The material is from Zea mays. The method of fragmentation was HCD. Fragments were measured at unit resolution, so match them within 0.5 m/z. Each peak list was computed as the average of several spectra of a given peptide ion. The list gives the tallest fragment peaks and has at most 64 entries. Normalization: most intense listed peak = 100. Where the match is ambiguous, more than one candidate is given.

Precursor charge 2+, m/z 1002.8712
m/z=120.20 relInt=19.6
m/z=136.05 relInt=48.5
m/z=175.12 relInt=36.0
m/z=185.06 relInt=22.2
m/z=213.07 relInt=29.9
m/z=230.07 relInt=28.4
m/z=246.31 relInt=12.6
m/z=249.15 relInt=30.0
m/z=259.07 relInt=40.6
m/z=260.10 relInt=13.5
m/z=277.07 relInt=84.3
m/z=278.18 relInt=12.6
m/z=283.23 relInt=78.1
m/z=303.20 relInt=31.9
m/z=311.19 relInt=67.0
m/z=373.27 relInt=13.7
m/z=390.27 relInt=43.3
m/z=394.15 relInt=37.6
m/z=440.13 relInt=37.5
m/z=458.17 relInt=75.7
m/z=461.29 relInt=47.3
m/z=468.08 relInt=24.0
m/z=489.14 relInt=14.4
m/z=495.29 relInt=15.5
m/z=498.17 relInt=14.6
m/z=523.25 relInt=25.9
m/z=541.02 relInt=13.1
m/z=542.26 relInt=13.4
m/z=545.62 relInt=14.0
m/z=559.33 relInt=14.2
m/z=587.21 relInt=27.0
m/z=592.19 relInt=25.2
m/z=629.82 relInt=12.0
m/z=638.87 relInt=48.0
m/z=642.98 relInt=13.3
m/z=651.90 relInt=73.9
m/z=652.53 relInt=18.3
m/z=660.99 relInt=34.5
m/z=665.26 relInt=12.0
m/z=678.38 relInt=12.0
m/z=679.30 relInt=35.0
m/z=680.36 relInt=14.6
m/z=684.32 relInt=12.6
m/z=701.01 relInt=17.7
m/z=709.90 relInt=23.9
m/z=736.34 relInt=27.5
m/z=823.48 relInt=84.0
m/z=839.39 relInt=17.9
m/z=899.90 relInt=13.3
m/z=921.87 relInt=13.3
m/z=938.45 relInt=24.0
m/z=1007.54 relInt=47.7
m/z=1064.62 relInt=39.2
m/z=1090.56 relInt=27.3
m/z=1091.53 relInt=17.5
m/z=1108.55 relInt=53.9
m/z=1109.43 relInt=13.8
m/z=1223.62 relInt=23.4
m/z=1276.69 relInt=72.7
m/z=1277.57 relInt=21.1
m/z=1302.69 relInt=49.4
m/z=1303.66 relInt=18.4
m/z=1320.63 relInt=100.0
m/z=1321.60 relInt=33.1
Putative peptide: FYM[Oxidation]EPDTS[Phospho]DSGSMASGAR
ID confidence: very likely
Other possibilities: FYM[Oxidation]EPDT[Phospho]SDSGSMASGAR, long shot
Same sequence; the site is what is uncertain.
Modifications: oxidation on M3 and phosphorylation on S8; Molecular formula: C78H118N21O35PS2; Bonds covered: 14 of 17; Residues whose order the peaks leave open: F1-Y2, D6-S8
Fragment annotation for the leading candidate: 1320.63 [y14-H3PO4], 823.48 [y9], 283.23 [a2], 458.17 [b3], 311.19 [b2], 1108.55 [y12-H3PO4], 136.05 [Y immonium], 1007.54 [y11-H3PO4], 461.29 [y5], 390.27 [y4], 440.13 [b3-H2O], 175.12 [y1], 679.30 [y7], 303.20 [y3], 736.34 [y8], 587.21 [b4], 592.19 [y6], 938.45 [y10], 709.90 [y14 2+], 1223.62 [y13-H3PO4], 680.36 [y7 M+1], 559.33 [a4], 1109.43 [y12-H3PO4 M+1], 373.27 [y4-NH3], 246.31 [y2], 684.32 [b5]